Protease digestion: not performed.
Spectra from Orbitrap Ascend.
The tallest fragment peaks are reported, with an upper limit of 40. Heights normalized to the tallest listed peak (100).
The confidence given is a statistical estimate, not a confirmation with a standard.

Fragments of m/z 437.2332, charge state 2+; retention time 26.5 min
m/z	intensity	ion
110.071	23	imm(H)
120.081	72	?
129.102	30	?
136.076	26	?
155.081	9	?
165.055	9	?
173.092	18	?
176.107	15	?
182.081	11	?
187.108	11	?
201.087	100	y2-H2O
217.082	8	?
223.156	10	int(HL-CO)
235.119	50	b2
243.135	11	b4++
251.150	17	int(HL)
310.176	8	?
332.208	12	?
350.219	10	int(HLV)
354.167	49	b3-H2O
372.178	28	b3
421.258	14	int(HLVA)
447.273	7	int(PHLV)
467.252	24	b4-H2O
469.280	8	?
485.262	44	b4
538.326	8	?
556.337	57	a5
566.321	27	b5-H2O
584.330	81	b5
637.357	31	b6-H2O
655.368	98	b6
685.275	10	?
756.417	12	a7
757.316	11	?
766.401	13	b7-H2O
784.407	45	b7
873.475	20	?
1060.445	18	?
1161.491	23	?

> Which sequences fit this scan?
HPHLVAEA
Confidence: very likely, 95%
Other candidates: none